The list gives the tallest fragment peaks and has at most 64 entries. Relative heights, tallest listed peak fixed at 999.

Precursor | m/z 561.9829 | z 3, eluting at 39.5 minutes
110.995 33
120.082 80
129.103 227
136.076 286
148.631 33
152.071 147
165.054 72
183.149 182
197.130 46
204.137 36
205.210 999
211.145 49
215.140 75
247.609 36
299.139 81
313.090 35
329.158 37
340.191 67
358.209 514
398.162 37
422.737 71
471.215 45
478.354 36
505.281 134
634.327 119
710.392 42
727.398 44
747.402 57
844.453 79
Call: EILKNELPIEFPGGK (prob. 0.99)
Modifications: none; Molecular formula: C78H126N18O23; Mass error: +1.5 ppm; Cleavages seen: 7 of 14; Stretches of unproven order: E1-E6, P12-G13, G14-K15
Fragment annotation: {"immonium F": 120.082, "y1-18": 129.103, "y2": 204.137, "a2": 215.140, "y4": 358.209, "y8^2": 422.737, "y5": 505.281, "y6": 634.327, "b6": 727.398, "y7": 747.402, "y8": 844.453}

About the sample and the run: Sample species: Pyrococcus furiosus. His-tag pulldown on MagneHis beads from lysed cells, acetone precipitation, SDS-PAGE with 23 gel slices, in-gel trypsin digestion, C18 nanoLC, Q Exactive HF DDA Top30; Mascot-merged results per lane. Sample conditions: material: His-tag affinity eluate from cell lysate; genotype: His-tagged rpoD (RNA polymerase subunit D); treatment: pulldown bait: His-tagged RNA polymerase; time: 12 hours growth; medium: half-strength SME with yeast extract, peptone, pyruvate; setting: 95 °C, anaerobic. Proteins were cut into peptides with trypsin. Instrument for these spectra: Q Exactive HF.